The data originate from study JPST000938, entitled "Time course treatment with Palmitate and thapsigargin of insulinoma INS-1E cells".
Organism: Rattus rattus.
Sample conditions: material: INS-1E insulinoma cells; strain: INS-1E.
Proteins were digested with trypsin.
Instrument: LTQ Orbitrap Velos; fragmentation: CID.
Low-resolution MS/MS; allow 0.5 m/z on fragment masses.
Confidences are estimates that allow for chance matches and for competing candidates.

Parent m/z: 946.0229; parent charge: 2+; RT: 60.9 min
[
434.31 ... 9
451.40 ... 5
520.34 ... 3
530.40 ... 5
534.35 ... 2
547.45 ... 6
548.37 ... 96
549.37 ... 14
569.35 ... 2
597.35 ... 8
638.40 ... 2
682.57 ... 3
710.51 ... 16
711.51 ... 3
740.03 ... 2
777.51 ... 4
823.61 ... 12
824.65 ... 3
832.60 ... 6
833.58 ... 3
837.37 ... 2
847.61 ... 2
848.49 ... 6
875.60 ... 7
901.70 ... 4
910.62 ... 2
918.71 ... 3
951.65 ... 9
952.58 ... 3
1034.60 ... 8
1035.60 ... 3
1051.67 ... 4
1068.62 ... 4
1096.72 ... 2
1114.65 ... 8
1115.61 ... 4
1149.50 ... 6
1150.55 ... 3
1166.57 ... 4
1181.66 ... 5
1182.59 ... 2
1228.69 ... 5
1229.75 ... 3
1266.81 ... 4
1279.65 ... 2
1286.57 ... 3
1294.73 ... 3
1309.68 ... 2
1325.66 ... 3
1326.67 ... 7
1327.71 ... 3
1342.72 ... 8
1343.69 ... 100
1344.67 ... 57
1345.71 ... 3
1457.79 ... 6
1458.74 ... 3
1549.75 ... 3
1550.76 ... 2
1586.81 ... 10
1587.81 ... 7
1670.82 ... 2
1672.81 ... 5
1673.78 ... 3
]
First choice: [+304.2054]-EYLLQYNDPK[+304.2054] 99%
Mods: an iTRAQ 8-plex tag on the N-terminus and an iTRAQ 8-plex tag on K10; Formula: C73[13C]14H135N19[15N]2O25; Calculated monoisotopic mass: 1890.0348 Da; Mass error: -1.9 ppm; Matched intensity: 76%; Bond coverage: 9 of 9; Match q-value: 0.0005; Stretches of unproven order: none
Interpreted peaks: 451.40 = y1 | 548.37 = y2 | 777.51 = y4 | 1068.62 = y6 | 1181.66 = y7 | 1294.73 = y8 | 1457.79 = y9 | 434.31 = b1 | 597.35 = b2 | 710.51 = b3 | 823.61 = b4 | 951.65 = b5 | 1114.65 = b6 | 1228.69 = b7 | 1343.69 = b8 | 530.40 = y2-H2O | 1051.67 = y6-NH3 | 1096.72 = b6-H2O | 1325.66 = b8-H2O | 1326.67 = b8-NH3 | 569.35 = a2 | 682.57 = a3 | 549.37 = y2 M+1 | 711.51 = b3 M+1 | 824.65 = b4 M+1 | 952.58 = b5 M+1 | 1115.61 = b6 M+1 | 1182.59 = y7 M+1 | 1229.75 = b7 M+1 | 1327.71 = b8-NH3 M+1 | 1344.67 = b8 M+1 | 1458.74 = y9 M+1